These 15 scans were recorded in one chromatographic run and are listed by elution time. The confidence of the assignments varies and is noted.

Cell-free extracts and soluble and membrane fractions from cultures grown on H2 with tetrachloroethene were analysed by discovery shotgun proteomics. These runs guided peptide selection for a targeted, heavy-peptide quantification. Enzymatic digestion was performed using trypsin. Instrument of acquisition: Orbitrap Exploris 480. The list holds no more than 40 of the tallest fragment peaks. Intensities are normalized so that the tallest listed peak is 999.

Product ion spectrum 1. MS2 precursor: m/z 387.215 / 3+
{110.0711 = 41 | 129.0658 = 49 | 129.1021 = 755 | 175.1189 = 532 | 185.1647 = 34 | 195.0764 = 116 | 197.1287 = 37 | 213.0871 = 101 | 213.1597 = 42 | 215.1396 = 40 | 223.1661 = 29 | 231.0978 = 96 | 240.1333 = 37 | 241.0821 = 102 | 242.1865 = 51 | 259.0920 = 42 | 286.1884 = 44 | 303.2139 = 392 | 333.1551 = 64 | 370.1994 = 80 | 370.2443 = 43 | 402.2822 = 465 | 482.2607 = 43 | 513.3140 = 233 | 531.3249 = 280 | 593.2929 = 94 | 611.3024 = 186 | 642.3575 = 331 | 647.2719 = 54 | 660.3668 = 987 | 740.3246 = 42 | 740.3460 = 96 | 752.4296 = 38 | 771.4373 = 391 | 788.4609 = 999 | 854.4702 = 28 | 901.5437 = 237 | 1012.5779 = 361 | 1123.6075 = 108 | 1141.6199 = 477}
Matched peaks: 175.1189 (y1), 231.0978 (a2), 241.0821 (b2-H2O), 242.1865 (internal IK), 259.0920 (b2), 286.1884 (y2-NH3), 303.2139 (y2), 402.2822 (y3), 482.2607 (b4-H2O), 513.3140 (y4-H2O), 531.3249 (y4), 611.3024 (b5-H2O), 642.3575 (y5-H2O), 660.3668 (y5), 740.3460 (b6-H2O), 771.4373 (y6-NH3), 788.4609 (y6), 901.5437 (y7), 1012.5779 (y8-H2O)
Sequences that fit:
#1 EEIKEEVKR [firm, 99%]
Share of listed intensity explained: 72%
Measured neutral mass: 1158.623 Da

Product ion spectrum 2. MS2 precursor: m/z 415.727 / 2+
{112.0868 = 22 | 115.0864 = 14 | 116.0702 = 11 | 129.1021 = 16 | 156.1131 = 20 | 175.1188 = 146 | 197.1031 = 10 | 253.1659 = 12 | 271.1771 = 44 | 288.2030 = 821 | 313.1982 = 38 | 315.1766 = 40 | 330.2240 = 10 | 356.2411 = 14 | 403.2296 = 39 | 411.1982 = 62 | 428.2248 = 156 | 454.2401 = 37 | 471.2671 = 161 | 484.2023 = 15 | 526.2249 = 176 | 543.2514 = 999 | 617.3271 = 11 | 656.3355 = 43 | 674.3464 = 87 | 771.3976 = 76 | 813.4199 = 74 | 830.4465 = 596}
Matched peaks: 112.0868 (R-NH3 immonium), 175.1188 (y1), 197.1031 (b2-NH3), 271.1771 (y2-NH3), 288.2030 (y2), 313.1982 (b3), 403.2296 (y3), 411.1982 (b4-NH3), 428.2248 (b4), 526.2249 (b5-NH3), 543.2514 (b5), 617.3271 (y5), 656.3355 (b6), 674.3464 (y6), 830.4465 (precursor)
Sequences that fit:
#1 RGVDDIR [firm, 99%]
Share of listed intensity explained: 87%
Measured neutral mass: 829.439 Da

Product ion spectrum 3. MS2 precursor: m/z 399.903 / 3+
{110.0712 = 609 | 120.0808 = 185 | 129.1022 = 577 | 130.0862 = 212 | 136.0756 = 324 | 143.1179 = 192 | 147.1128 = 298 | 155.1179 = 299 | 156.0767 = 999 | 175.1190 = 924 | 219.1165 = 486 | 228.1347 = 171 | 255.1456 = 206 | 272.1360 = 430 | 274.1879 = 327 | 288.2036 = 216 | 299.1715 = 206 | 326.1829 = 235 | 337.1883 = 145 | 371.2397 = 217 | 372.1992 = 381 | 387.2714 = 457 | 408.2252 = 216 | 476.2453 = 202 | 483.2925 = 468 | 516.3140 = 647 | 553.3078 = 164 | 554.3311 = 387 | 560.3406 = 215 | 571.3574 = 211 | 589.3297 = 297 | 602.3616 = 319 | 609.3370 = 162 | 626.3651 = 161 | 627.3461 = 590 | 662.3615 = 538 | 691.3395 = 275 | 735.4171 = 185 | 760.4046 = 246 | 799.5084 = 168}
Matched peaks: 175.1190 (y1), 274.1879 (y2), 387.2714 (y3), 483.2925 (b5), 516.3140 (y4), 554.3311 (b6), 626.3651 (y5-H2O), 627.3461 (y5-NH3)
Sequences that fit:
#1 KPSIGAQEIVR [firm, 99%]
Share of listed intensity explained: 29%
Measured neutral mass: 1196.687 Da

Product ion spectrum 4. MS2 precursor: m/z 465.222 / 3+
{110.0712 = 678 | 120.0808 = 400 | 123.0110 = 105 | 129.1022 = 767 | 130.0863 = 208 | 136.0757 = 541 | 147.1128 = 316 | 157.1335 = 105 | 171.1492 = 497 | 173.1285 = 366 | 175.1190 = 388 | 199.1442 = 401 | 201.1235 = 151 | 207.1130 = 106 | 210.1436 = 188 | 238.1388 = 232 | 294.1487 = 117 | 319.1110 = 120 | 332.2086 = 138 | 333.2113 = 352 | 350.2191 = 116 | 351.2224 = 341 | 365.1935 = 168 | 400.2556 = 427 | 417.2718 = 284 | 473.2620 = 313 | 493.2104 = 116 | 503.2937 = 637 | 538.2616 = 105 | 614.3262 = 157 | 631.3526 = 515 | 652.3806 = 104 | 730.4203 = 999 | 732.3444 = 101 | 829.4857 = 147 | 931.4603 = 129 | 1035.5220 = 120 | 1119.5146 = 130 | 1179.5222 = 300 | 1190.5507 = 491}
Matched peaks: 110.0712 (H immonium), 120.0808 (F immonium), 136.0757 (Y immonium), 175.1190 (y1), 538.2616 (y4), 732.3444 (y6)
Sequences that fit:
#1 AQAIDYGHSFER [fair, 65%]
#2 FAM[Oxidation]PMYTEFLK [speculative, 5%]
#3 none of these [speculative, 30%]
More than one sequence is compatible with the scan.
Measured neutral mass: 1392.644 Da

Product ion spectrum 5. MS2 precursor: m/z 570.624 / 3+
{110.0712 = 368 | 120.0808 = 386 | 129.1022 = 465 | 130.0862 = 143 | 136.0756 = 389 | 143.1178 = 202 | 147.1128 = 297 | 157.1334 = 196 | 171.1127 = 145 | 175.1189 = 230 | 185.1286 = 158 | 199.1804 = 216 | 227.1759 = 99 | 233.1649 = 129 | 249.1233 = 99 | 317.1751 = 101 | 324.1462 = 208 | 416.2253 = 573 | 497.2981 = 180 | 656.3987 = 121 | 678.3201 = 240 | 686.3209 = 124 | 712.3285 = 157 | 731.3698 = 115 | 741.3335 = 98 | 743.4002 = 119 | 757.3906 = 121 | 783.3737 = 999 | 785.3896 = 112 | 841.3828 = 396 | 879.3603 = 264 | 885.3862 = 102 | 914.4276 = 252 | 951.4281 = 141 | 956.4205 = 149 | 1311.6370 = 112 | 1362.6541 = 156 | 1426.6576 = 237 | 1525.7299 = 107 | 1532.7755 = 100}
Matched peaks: 110.0712 (H immonium), 129.1022 (y1-H2O), 130.0862 (y1-NH3), 147.1128 (y1), 157.1334 (a2), 185.1286 (b2), 656.3987 (y6), 1311.6370 (y13), 1426.6576 (y14), 1525.7299 (y15), 1532.7755 (y16-CH4SO)
Sequences that fit:
#1 IAVDAM[Oxidation]GGDHAPAEIVK [good, 90%]
Share of listed intensity explained: 26%
Measured neutral mass: 1708.850 Da

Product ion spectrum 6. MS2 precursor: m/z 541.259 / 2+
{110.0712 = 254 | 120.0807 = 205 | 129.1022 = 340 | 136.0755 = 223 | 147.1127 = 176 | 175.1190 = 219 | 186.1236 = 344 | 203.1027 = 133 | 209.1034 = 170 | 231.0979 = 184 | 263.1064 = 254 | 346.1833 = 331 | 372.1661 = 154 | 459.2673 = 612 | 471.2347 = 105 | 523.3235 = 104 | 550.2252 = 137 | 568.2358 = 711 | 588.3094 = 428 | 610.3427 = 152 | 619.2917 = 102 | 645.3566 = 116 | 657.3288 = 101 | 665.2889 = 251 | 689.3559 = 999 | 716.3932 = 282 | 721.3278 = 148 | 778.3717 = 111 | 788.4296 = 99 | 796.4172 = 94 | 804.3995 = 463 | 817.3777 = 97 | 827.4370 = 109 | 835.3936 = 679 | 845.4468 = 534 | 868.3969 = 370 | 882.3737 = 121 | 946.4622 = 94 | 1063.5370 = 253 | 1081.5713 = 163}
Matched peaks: 120.0807 (F immonium), 175.1190 (y1), 186.1236 (a2), 657.3288 (y6-CH4SO), 721.3278 (y6), 804.3995 (y7-CH4SO), 868.3969 (y7)
Sequences that fit:
#1 NVFNDAVM[Oxidation]R [good, 90%]
Share of listed intensity explained: 18%
Measured neutral mass: 1080.503 Da

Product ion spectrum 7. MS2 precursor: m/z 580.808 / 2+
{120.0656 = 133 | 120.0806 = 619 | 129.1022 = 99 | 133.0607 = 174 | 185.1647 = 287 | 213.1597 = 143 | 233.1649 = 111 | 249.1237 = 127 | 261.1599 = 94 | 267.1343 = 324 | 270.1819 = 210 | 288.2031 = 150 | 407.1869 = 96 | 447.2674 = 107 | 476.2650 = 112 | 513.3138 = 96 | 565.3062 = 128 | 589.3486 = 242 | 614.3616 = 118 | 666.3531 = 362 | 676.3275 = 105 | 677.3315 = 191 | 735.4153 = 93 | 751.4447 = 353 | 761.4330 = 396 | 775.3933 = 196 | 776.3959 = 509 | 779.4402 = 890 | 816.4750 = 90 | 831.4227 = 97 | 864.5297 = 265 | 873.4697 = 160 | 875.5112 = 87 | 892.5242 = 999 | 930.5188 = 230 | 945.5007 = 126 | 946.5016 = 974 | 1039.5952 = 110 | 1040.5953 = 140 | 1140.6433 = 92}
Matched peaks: 288.2031 (y2), 476.2650 (y4), 589.3486 (y5), 816.4750 (y7), 930.5188 (y8)
Sequences that fit:
#1 TENNLIMGIR [good, 90%]
Share of listed intensity explained: 8%
Measured neutral mass: 1159.601 Da

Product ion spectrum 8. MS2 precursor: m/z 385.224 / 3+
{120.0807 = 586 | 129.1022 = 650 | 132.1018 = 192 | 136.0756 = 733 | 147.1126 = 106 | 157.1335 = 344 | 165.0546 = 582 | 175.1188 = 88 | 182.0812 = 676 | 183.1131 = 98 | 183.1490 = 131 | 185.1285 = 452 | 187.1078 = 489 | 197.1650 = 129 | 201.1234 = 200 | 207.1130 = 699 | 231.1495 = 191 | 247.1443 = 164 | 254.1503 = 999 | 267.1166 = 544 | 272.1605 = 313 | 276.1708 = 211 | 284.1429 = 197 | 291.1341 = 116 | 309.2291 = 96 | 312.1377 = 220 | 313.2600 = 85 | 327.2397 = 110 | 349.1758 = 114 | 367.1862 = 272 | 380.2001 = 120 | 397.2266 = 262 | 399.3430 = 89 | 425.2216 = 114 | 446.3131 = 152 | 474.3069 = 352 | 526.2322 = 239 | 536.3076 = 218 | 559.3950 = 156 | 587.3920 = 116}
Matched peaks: 129.1022 (y1-H2O), 147.1126 (y1)
Sequences that fit:
#1 HQSVLDILTK [tentative, 60%]
#2 none of these [tentative, 40%]
Measured neutral mass: 1152.650 Da

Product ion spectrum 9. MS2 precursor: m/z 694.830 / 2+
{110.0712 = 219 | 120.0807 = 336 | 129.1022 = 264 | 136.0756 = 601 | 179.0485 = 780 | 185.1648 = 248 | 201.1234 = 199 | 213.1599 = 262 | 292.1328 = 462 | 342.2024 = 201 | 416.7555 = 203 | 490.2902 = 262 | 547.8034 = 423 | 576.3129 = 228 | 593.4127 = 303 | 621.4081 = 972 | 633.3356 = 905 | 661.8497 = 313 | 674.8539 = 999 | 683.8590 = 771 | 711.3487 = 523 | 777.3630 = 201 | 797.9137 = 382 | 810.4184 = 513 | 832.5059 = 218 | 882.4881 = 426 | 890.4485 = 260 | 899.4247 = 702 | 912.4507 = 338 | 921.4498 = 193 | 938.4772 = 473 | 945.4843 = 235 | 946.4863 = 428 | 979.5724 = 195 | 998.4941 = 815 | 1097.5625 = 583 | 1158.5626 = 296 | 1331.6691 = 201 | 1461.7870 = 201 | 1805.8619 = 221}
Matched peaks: 136.0756 (Y immonium), 711.3487 (y5), 810.4184 (y6), 921.4498 (y7-NH3), 938.4772 (y7), 1158.5626 (y9)
Sequences that fit:
#1 ETGYQVMELYR [good, 90%]
Share of listed intensity explained: 16%
Measured neutral mass: 1387.645 Da

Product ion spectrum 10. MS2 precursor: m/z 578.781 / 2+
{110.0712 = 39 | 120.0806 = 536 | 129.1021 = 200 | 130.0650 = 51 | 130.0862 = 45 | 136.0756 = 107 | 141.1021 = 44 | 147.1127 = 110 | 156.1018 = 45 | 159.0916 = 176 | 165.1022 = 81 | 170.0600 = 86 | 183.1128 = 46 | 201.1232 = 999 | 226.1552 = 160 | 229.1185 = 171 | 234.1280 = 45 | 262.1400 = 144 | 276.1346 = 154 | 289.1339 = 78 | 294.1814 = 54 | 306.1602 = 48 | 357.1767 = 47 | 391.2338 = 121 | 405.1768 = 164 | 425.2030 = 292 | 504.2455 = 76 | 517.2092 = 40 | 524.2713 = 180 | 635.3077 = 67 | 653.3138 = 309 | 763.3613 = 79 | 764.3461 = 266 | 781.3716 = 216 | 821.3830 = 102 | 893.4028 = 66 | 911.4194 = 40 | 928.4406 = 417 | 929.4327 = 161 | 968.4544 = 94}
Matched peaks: 120.0806 (F immonium), 129.1021 (y1-H2O), 130.0862 (y1-NH3), 136.0756 (Y immonium), 147.1127 (y1), 201.1232 (a2), 229.1185 (b2), 262.1400 (y2), 276.1346 (internal FQ), 357.1767 (internal QEV), 405.1768 (internal FQE), 425.2030 (y3), 504.2455 (b4), 524.2713 (y4), 635.3077 (y5-H2O), 653.3138 (y5), 763.3613 (y6-H2O), 764.3461 (y6-NH3), 781.3716 (y6), 911.4194 (y7-NH3), 928.4406 (y7)
Sequences that fit:
#1 DIFQEVYDK [firm, 99%]
Share of listed intensity explained: 75%
Measured neutral mass: 1155.547 Da

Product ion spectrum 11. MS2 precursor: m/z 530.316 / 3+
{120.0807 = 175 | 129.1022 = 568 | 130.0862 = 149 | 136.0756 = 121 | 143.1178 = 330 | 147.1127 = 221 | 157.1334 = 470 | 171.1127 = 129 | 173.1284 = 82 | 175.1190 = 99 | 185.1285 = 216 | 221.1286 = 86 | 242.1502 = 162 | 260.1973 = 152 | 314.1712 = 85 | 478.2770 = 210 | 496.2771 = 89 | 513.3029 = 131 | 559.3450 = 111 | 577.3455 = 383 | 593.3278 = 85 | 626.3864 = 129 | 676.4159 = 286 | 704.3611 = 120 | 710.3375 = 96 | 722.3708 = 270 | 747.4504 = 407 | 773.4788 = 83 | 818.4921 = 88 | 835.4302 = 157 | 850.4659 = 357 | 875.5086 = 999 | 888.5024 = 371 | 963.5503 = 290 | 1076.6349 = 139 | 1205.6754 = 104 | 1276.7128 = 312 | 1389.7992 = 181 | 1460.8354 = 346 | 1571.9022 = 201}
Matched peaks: 120.0807 (F immonium), 129.1022 (y1-H2O), 130.0862 (y1-NH3), 147.1127 (y1), 260.1973 (y2), 314.1712 (internal IAE), 496.2771 (b5-NH3), 513.3029 (b5), 593.3278 (y5), 626.3864 (b6), 704.3611 (y6-H2O), 722.3708 (y6), 850.4659 (y7), 963.5503 (y8), 1076.6349 (y9), 1205.6754 (y10), 1276.7128 (y11), 1389.7992 (y12), 1460.8354 (y13)
Sequences that fit:
#1 KAIAEILKEEGFIK [firm, 99%]
Share of listed intensity explained: 43%
Measured neutral mass: 1587.926 Da
Probably mixed in: ALGAAVVGFVR [z=2] - 175.1190 (y1), 185.1285 (b2), 242.1502 (b3), 478.2770 (y4), 577.3455 (y5), 676.4159 (y6), 747.4504 (y7), 818.4921 (y8), 875.5086 (y9)

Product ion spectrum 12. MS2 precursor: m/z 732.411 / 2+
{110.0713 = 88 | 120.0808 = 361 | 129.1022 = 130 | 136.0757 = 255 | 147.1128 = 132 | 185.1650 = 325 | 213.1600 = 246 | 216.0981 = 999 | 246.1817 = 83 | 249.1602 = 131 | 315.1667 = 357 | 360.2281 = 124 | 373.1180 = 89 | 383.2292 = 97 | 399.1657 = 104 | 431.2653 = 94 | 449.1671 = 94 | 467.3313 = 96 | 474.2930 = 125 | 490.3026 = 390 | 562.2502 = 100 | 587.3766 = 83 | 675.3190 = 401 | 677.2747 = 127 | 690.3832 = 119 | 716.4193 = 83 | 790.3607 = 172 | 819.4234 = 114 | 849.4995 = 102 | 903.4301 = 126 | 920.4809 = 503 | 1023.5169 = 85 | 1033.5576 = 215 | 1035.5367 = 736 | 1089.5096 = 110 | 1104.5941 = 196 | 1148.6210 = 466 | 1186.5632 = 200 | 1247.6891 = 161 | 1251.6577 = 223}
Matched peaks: 120.0808 (F immonium), 129.1022 (y1-H2O), 147.1128 (y1), 185.1650 (a2), 213.1600 (b2), 246.1817 (y2), 360.2281 (b3), 431.2653 (b4), 490.3026 (y4), 690.3832 (y6), 819.4234 (y7), 920.4809 (y8), 1033.5576 (y9), 1104.5941 (y10), 1251.6577 (y11)
Sequences that fit:
#1 VLFAITEAEPFVK [firm, 99%]
Share of listed intensity explained: 38%
Measured neutral mass: 1462.807 Da
Probably mixed in: TNVIDGFEIDLVK [z=2] - 216.0981 (b2), 315.1667 (b3), 474.2930 (y4), 587.3766 (y5), 716.4193 (y6), 1035.5367 (y9), 1148.6210 (y10), 1247.6891 (y11)

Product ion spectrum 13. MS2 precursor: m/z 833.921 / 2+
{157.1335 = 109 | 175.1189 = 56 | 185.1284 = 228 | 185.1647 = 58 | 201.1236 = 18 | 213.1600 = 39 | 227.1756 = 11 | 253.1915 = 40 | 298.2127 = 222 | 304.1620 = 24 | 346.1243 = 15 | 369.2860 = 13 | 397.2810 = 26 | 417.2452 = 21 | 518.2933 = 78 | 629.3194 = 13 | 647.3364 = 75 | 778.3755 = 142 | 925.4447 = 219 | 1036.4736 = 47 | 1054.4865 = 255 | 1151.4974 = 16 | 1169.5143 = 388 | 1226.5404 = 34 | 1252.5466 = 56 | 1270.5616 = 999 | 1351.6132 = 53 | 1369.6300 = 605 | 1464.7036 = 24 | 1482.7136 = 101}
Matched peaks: 157.1335 (a2), 175.1189 (y1), 185.1284 (b2), 185.1647 (internal IV-CO), 201.1236 (internal VT), 213.1600 (internal IV), 227.1756 (internal LI), 298.2127 (b3), 304.1620 (y2), 346.1243 (internal TDE), 369.2860 (a4), 397.2810 (b4), 417.2452 (y3), 518.2933 (y4), 629.3194 (y5-H2O), 647.3364 (y5), 778.3755 (y6), 925.4447 (y7), 1036.4736 (y8-H2O), 1054.4865 (y8), 1151.4974 (y9-H2O), 1169.5143 (y9), 1252.5466 (y10-H2O), 1270.5616 (y10), 1351.6132 (y11-H2O), 1369.6300 (y11), 1464.7036 (y12-H2O), 1482.7136 (y12)
Sequences that fit:
#1 ALIVTDEFMETIER [firm, 99%]
Share of listed intensity explained: 98%
Measured neutral mass: 1665.827 Da

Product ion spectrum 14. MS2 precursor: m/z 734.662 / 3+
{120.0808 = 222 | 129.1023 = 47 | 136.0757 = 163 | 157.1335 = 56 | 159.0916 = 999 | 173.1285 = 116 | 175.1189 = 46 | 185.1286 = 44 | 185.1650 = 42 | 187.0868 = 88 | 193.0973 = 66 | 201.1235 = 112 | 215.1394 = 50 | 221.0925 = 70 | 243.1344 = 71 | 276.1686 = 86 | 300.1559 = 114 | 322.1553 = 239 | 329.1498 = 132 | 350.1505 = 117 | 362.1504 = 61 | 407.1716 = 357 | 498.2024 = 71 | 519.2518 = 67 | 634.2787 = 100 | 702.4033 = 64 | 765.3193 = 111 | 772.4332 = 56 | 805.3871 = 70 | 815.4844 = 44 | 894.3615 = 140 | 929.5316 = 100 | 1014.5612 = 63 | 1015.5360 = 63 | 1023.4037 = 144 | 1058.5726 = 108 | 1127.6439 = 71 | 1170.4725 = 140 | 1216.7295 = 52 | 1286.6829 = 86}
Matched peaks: 120.0808 (F immonium), 173.1285 (a2), 175.1189 (y1), 201.1235 (b2), 276.1686 (y2), 519.2518 (y4), 634.2787 (y5), 765.3193 (y6), 894.3615 (y7), 1023.4037 (y8), 1170.4725 (y9)
Sequences that fit:
#1 SLIEC[Carbamidomethyl]LNTTFEEMDQDTR [firm, 99%]
Share of listed intensity explained: 26%
Measured neutral mass: 2200.964 Da

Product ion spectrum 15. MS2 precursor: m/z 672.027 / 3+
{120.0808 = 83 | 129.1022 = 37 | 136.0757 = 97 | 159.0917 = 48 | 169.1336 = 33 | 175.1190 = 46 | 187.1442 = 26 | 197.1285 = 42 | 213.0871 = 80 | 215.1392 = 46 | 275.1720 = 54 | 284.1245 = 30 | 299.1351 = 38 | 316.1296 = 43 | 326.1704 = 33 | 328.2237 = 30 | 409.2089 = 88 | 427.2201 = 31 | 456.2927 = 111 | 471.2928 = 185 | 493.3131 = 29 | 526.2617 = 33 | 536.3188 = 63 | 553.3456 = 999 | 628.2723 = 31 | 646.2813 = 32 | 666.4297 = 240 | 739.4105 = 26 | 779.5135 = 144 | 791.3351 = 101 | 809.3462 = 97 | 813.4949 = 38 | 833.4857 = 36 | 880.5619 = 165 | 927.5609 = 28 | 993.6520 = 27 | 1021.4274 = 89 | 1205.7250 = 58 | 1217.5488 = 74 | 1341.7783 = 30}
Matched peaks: 136.0757 (Y immonium), 159.0917 (W immonium), 175.1190 (y1), 187.1442 (internal IT-CO), 197.1285 (internal IT-H2O), 213.0871 (internal PD), 215.1392 (internal IT), 316.1296 (b2), 326.1704 (internal PDI), 328.2237 (internal ITL), 427.2201 (internal PDIT), 456.2927 (y4), 536.3188 (y5-NH3), 553.3456 (y5), 628.2723 (b6-H2O), 646.2813 (b6), 666.4297 (y6), 779.5135 (y7), 791.3351 (b7-H2O), 809.3462 (b7), 880.5619 (y8), 993.6520 (y9), 1021.4274 (b9), 1205.7250 (y11), 1217.5488 (b11-H2O)
Sequences that fit:
#1 WETGATYPDITLLPPIAR [firm, 99%]
Share of listed intensity explained: 78%
Measured neutral mass: 2013.059 Da